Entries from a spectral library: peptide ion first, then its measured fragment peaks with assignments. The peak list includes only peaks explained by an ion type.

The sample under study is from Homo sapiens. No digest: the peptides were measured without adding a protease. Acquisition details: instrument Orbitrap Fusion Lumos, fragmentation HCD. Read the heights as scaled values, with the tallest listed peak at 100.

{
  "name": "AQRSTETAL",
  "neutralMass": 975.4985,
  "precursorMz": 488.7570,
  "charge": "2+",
  "peakList": [[132.102, 57, "y1"], [145.097, 16, "TA-CO internal"], [173.092, 22, "TA internal"], [203.139, 40, "y2"], [378.685, 28, "b7-H2O++"], [387.690, 14, "b7++"], [414.205, 14, "b8-H2O++"], [544.284, 10, "b5"], [645.332, 12, "a6"], [673.327, 64, "b6"], [746.379, 16, "a7"], [756.364, 44, "b7-H2O"], [774.374, 86, "b7"], [817.417, 44, "a8"], [845.411, 100, "b8"]]
}
Assignment confidence: 99%

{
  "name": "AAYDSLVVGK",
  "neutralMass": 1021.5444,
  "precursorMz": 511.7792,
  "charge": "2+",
  "peakList": [[115.087, 41, "a2"], [129.102, 9, "y1-H2O"], [136.076, 85, "Y immonium"], [143.082, 33, "b2"], [147.113, 5, "y1"], [204.134, 27, "y2"], [207.113, 14, "AY-CO internal"], [235.107, 4, "AY internal"], [251.103, 9, "YD-CO internal"], [279.097, 17, "YD internal"], [300.192, 7, "SLV internal"], [303.203, 38, "y3"], [316.150, 6, "DSL internal"], [366.129, 6, "YDS internal"], [402.271, 20, "y4"], [415.219, 13, "DSLV internal"], [431.737, 5, "y8-H2O++"], [440.742, 9, "y8++"], [479.213, 5, "YDSL internal"], [515.356, 7, "y5"], [602.387, 55, "y6"], [699.404, 5, "y7-H2O"], [717.415, 90, "y7"], [880.478, 100, "y8"], [951.514, 16, "y9"]]
}
Assignment confidence: 99%

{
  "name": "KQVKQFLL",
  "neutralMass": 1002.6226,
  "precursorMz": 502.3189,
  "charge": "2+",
  "peakList": [[120.081, 100, "F immonium"], [132.102, 56, "y1"], [239.150, 36, "b2-H2O"], [240.134, 62, "b2-NH3"], [245.186, 65, "y2"], [356.229, 99, "b3"], [436.771, 87, "b7++"], [493.808, 33, "prec-NH3++"], [517.314, 67, "KQFL internal"], [648.409, 50, "y5"], [747.477, 74, "y6"], [759.453, 66, "b6"], [872.534, 34, "b7"], [875.537, 35, "y7"]]
}
Assignment confidence: 99%